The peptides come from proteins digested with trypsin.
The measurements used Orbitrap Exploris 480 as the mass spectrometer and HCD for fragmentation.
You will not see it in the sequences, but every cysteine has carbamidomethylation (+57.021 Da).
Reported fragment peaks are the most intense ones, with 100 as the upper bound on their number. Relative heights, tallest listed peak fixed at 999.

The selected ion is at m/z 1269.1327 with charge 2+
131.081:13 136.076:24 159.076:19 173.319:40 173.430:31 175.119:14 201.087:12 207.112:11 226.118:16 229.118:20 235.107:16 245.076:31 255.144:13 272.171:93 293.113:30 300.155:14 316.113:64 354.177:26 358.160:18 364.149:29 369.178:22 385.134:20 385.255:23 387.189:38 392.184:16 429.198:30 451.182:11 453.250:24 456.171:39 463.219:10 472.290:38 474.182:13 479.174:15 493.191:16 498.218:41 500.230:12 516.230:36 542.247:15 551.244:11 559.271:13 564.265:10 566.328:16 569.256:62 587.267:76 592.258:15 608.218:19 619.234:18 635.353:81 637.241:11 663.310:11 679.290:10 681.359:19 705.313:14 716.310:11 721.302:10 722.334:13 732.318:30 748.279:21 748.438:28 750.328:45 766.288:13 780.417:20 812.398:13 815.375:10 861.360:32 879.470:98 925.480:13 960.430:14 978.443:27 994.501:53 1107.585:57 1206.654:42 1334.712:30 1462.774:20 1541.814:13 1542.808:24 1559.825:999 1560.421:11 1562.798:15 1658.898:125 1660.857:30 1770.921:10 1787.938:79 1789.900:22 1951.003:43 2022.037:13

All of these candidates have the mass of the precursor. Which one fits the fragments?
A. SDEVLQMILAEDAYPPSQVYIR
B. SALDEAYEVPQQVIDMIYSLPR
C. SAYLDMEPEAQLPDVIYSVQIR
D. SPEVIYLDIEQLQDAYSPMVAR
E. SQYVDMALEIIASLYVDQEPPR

Select B (SALDEAYEVPQQVIDMIYSLPR).

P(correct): 99%
Peak annotations: 175.12: y1 | 272.17: y2 | 385.26: y3 | 472.29: y4 | 635.35: y5 | 748.44: y6 | 879.47: y7 | 994.50: y8 | 1107.59: y9 | 1206.65: y10 | 1334.71: y11 | 1462.77: y12 | 1559.83: y13 | 780.42: y13²⁺ | 1658.90: y14 | 1787.94: y15 | 1951.00: y16 | 2022.04: y17 | 159.08: b2 | 387.19: b4 | 516.23: b5 | 587.27: b6 | 750.33: b7 | 978.44: b9 | 255.14: y2-NH3 | 1541.81: y13-H2O | 1542.81: y13-NH3 | 1770.92: y15-NH3 | 369.18: b4-H2O | 498.22: b5-H2O | 569.26: b6-H2O | 732.32: b7-H2O | 861.36: b8-H2O | 960.43: b9-H2O | 131.08: a2 | 559.27: a6 | 722.33: a7 | 201.09: int(EA) | 207.11: int(AY-CO) | 226.12: int(PQ) | 229.12: int(LD) | 235.11: int(AY) | 245.08: int(DE) | 293.11: int(YE) | 300.16: int(ALD) | 316.11: int(DEA) | 354.18: int(PQQ) | 358.16: int(LDE) | 364.15: int(EAY) | 392.18: int(YEV) | 429.20: int(ALDE) | 463.22: int(AYEV) | 479.17: int(DEAY) | 493.19: int(EAYE) | 566.33: int(PQQVI) | 681.36: int(PQQVID) | 136.08: imm(Y)